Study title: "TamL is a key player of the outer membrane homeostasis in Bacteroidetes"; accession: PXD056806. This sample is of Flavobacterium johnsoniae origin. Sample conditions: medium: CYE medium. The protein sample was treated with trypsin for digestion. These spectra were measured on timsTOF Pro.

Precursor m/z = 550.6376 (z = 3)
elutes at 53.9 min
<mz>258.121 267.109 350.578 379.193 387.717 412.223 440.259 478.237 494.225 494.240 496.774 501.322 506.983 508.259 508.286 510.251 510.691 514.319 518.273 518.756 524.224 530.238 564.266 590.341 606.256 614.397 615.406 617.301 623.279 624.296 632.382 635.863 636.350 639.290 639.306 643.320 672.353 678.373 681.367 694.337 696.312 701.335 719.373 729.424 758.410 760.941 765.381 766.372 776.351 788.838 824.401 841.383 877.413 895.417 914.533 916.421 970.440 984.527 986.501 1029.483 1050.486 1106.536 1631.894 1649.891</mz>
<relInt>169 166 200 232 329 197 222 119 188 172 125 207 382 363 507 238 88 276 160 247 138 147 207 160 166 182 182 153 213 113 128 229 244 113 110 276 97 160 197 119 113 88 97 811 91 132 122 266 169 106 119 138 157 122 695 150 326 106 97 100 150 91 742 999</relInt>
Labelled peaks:
| m/z | ion |
|---|---|
| 501.322 | y4 |
| 614.397 | y5 +L |
| 729.424 | y6 +D |
| 914.533 | y8 +GK |
| 514.319 | y9 2+ +L |
| 635.863 | y11 2+ +NE |
| 760.941 | y13 2+ +HL |
| 267.109 | b2 +EH |
| 494.240 | b4 +LN |
| 623.279 | b5 +E |
| 518.756 | b9 2+ |
| 606.256 | b5-NH3 |
| 776.351 | b7-NH3 |
| 510.251 | b9-NH3 2+ |
| 1649.891 | parent |
Possible sequences:
1) EHLNELGKDLNLVR [99%]
Formula: C71H120N22O23
Monoisotopic mass: 1648.8897 Da
Precursor mass error: +0.8 ppm
Matched intensity: 35%
Bond coverage: 9 of 13
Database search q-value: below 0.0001
Protein: Ribonuclease 3 (rnc, A0A1M6Q2R7)
Location: 100-113
Organism: Flavobacterium johnsoniae
Order not fixed by the main ion series: G7-K8, N11-R14